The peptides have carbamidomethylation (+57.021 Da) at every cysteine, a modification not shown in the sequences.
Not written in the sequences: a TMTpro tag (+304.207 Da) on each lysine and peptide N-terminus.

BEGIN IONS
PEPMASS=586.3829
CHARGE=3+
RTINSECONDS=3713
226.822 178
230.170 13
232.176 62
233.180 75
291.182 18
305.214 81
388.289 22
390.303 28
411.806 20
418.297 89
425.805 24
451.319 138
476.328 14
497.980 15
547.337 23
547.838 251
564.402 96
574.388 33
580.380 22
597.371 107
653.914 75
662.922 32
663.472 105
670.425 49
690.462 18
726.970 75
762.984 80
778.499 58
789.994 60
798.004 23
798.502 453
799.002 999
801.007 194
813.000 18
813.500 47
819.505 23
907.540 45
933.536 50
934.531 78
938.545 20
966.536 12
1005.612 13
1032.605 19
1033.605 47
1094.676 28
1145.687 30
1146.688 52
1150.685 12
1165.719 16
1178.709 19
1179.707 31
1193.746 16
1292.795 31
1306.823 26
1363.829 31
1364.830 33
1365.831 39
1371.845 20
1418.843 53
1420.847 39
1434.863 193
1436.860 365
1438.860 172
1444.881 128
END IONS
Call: LKEDVLK (99%)
Formula: C62[13C]21H144N12[15N]6O21
Theoretical neutral mass: 1756.1280 Da
Error: -0.6 ppm
Explained intensity: 24%
Bonds covered: 6 of 6
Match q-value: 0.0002
Stretches of unproven order: none
Identified fragments:
451.319	y1
564.402	y2
663.472	y3
778.499	y4
907.540	y5
670.425	y6(2+)
418.297	b1
425.805	b2(2+)
1094.676	b4
547.838	b4(2+)
1193.746	b5
597.371	b5(2+)
1306.823	b6
653.914	b6(2+)
390.303	a1
580.380	p-H2O(3+)
305.214	intact tag

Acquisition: Proteolysis was carried out with trypsin. The instrument was Orbitrap Fusion Lumos.